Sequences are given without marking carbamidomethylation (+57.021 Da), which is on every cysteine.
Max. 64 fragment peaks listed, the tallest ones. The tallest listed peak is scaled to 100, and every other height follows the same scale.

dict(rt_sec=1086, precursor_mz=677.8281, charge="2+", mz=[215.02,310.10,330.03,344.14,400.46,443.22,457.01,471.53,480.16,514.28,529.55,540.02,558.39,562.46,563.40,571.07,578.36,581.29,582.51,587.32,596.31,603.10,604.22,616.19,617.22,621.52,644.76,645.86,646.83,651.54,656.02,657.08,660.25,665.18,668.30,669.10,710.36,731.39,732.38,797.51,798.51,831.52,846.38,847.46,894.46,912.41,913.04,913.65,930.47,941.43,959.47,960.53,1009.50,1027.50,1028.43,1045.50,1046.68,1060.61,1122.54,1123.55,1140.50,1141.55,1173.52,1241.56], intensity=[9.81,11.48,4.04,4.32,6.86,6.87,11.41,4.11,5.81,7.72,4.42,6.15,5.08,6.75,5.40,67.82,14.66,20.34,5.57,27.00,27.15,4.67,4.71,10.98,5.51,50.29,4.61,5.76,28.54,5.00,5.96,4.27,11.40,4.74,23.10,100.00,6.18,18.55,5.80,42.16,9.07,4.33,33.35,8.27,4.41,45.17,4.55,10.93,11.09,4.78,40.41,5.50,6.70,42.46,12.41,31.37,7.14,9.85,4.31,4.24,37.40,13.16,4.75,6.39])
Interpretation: ITLDDSERDKY
Conf.: confident
Lower-ranked matches: none close
Modified residues: none
Precursor mass error: +0.3 ppm
Matched intensity: 60%
Cleavages seen: 10 of 10
Measured neutral mass: 1353.642 Da
Residues whose order the peaks leave open: none
Assignments: 669.10 -> prec-H2O²⁺; 571.07 -> y9²⁺; 621.52 -> y10²⁺; 912.41 -> y7; 1027.50 -> y8; 797.51 -> y6; 1140.50 -> y9; 1045.50 -> b9; 587.32 -> b10²⁺; 581.29 -> y4; 1141.55 -> y9 M+1; 310.10 -> y2; 457.01 -> y7²⁺ or b8-H2O²⁺; 930.47 -> b8; 215.02 -> b2; 798.51 -> y6 M+1; 1046.68 -> b9 M+1; 443.22 -> b4; 1009.50 -> y8-H2O; 1241.56 -> y10; 710.36 -> y5; 558.39 -> b5; 1173.52 -> b10; 894.46 -> y7-H2O; 1122.54 -> y9-H2O

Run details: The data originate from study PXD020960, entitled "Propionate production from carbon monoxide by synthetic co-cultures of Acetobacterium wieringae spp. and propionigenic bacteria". Species listed for the study: Acetobacterium wieringae and Anaerotignum neopropionicum DSM 3847. Experimental condition: strain: Acetobacterium wieringae strain JM + Anaerotignum neopropionicum DSM 3847; material: cell pellet; treatment: carbon monoxide with 20 mM acetate; medium: basal medium with 1 mM formate, 0.1 g/L yeast extract, 20 mM acetate, CO/N2/CO2 (50:30:20) headspace; time: day 4; extract: SDS lysate, in-gel trypsin digest; fraction: gel slice 1. enzyme=trypsin. The spectra come from LTQ Orbitrap, and fragmentation was by CID. Fragment masses are of low resolution, good to about 0.5 m/z.